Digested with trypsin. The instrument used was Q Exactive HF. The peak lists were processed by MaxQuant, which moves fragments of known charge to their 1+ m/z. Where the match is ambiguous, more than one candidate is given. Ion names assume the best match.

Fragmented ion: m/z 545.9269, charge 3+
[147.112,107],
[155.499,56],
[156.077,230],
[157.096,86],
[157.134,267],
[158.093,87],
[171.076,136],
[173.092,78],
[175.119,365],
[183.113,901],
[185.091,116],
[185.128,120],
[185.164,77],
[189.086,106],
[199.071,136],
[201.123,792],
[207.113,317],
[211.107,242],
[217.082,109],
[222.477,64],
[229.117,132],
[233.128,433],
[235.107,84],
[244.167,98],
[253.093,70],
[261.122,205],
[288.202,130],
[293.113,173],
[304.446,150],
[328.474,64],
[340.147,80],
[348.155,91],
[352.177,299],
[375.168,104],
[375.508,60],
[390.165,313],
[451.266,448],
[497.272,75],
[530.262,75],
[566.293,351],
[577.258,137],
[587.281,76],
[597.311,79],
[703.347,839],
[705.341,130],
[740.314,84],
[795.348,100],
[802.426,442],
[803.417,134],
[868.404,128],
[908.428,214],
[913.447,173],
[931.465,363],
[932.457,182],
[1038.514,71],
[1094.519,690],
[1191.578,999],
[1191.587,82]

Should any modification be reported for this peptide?
No reportable modification.

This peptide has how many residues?
Its length is 13 residues.

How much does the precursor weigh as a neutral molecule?
1634.759 Da; that is (m/z − 1.00728) times 3.

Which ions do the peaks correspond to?
175.12: y1 | 288.20: y2 | 451.27: y3 | 566.29: y4 | 703.35: y5 | 352.18: y5^2 | 802.43: y6 | 931.47: y7 | 1094.52: y8 | 1191.58: y9 | 229.12: b2 | 158.09: y1-17 | 913.45: y7-18 | 587.28: y9-18^2 | 211.11: b2-18 | 340.15: b3-18 | 201.12: a2 | 157.10: internal SP-28 | 185.09: internal SP | 189.09: internal ES-28 | 199.07: internal ES-18 | 217.08: internal ES | 233.13: internal PY-28 | 253.09: internal HD | 261.12: internal PY | 293.11: internal YE | 348.16: internal SPY | 390.17: internal PYE

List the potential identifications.
EVESPYEVHDYIR
Confidence: confident